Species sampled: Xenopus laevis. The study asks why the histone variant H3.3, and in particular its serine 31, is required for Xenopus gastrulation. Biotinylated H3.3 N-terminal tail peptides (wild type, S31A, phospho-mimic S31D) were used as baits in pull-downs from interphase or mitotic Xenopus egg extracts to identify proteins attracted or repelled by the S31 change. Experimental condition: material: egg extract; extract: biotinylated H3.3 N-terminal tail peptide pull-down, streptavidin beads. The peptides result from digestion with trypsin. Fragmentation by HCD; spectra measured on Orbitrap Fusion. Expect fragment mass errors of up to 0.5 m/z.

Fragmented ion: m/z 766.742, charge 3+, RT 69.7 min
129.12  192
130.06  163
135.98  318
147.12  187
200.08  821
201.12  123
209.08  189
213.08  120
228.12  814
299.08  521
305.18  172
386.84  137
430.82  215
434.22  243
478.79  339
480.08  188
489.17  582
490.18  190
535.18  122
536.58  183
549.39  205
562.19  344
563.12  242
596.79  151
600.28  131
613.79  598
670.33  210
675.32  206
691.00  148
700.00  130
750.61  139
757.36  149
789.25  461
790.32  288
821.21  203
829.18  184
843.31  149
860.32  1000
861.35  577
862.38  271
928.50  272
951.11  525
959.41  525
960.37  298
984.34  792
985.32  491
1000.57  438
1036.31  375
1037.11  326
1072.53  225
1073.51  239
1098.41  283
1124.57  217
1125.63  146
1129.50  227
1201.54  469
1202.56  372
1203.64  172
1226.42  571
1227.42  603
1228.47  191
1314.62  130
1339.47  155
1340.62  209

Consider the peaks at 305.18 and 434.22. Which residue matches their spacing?
Here the gap is 129.04, a match for glutamate (E) with its residue mass of 129.04.

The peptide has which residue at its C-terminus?
K, lysine.

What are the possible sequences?
NLAVGHDNYIELVANLKEGTK
Chance of being right: 99%

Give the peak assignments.
860.32 -> y8+, 200.08 -> a2+, 228.12 -> b2+ or b5++, 984.34 -> b9+, 613.79 -> b11++, 861.35 -> y8+ 13C, 1226.42 -> b11+, 959.41 -> y9+, 951.11 -> y17++, 299.08 -> b3+, 985.32 -> b9+ 13C, 1201.54 -> y11+, 789.25 -> y7+, 1000.57 -> y18++, 1036.31 -> y19++, 1202.56 -> y11+ 13C, 562.19 -> y5+, 135.98 -> imm Y, 960.37 -> y9+ 13C, 790.32 -> y7+ 13C, 434.22 -> y4+, 1072.53 -> y10+, 430.82 -> y8++, 670.33 -> b12++, 675.32 -> y6+, 549.39 -> b10++, 821.21 -> b8+, 147.12 -> y1+, 536.58 -> y10++, 305.18 -> y3+, 1339.47 -> b12+, 843.31 -> y8-NH3+, 691.00 -> y19+++, 1314.62 -> y12+

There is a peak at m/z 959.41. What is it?
The annotation at m/z 959.41 is y9+, which stands for the last 9 residues (VANLKEGTK), charge 1+.

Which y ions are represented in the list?
y1, y3, y4, y5, y6, y7, y8, y9, y10, y11, y12, y17, y18 and y19.

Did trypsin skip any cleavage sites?
1 skipped, after K17.

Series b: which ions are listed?
b3, b8, b9, b10, b11 and b12.